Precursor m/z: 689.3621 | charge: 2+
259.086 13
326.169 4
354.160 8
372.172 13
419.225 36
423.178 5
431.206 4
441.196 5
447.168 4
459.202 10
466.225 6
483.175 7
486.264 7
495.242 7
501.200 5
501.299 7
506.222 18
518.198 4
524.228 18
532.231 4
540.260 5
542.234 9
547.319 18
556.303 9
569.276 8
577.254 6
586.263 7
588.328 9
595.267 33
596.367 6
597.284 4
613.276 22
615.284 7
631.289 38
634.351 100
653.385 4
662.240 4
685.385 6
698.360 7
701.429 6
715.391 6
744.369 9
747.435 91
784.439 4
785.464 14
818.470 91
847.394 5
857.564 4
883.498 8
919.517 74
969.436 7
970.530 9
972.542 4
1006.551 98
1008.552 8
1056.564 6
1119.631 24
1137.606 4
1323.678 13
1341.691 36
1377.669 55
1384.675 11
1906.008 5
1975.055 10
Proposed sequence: EEISTAISKPVGF
P(correct): 99%
Elemental formula: C62H100N14O21 | Mass error: -6.6 ppm | Share of listed intensity explained: 61% | Cleavages seen: 8 of 12 | Order taken from the database: P10-F13
Fragment ions: 419.225 y4, 547.319 y5, 634.351 y6, 747.435 y7, 818.470 y8, 919.517 y9, 1006.551 y10, 1119.631 y11, 259.086 b2, 372.172 b3, 459.202 b4, 631.289 b6, 744.369 b7, 354.160 b3-H2O, 441.196 b4-H2O, 542.234 b5-H2O, 613.276 b6-H2O, 1137.606 b11-H2O, 431.206 a4

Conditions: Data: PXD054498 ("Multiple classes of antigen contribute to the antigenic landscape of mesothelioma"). organism=Homo sapiens. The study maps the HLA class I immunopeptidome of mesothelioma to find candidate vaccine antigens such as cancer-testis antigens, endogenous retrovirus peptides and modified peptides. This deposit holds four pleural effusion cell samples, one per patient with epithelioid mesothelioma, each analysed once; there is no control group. Sample conditions: material: pleural effusion cells; clinical group: epithelioid malignant pleural mesothelioma; extract: HLA class I peptides (W6/32 immunoprecipitation). The workflow contained no protease digestion step. The data come from Bruker Daltonics timsTOF series.